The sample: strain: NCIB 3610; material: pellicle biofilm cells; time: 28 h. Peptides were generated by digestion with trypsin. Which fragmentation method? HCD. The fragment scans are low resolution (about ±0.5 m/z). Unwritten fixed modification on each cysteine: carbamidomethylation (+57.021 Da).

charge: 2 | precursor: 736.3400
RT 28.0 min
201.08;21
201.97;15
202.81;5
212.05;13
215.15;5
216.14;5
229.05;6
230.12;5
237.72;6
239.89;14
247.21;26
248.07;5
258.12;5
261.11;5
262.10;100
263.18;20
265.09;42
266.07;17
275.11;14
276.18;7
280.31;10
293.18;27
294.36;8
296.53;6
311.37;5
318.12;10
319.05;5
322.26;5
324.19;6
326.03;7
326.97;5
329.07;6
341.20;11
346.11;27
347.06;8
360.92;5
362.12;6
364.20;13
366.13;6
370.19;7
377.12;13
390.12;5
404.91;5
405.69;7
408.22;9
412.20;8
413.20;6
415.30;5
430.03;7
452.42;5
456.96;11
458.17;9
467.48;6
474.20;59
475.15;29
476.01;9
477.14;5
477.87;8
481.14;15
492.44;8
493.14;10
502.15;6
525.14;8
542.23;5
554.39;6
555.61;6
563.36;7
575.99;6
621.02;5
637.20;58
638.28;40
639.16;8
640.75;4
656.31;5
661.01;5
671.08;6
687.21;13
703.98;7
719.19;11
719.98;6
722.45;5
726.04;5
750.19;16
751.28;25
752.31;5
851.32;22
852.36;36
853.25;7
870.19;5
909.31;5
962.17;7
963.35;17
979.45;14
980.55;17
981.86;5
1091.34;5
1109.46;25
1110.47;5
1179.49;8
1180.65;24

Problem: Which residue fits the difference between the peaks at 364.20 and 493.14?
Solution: The peaks are 128.94 apart, matching glutamate (E) with residue mass 129.04.

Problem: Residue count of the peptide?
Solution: A total of 12 residues.

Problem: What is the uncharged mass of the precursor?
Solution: The expression (m/z − 1.00728) × 2 evaluates to 1470.665 Da.

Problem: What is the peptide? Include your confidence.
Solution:
1) EYAEQTIYPDSR (99%)

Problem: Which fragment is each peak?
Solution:
* 262.10 = y2
* 265.09 = a2
* 275.11 = b2-H2O
* 293.18 = b2
* 346.11 = b3-H2O
* 364.20 = b3
* 377.12 = y3
* 474.20 = y4
* 493.14 = b4
* 637.20 = y5
* 722.45 = b6
* 750.19 = y6
* 851.32 = y7
* 979.45 = y8
* 1179.49 = y10

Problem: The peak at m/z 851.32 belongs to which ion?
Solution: m/z 851.32, ion y7, the last 7 residues (TIYPDSR), charge 1+.

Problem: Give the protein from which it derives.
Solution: Uracil-DNA glycosylase (ung, P39615), residues 32 to 43.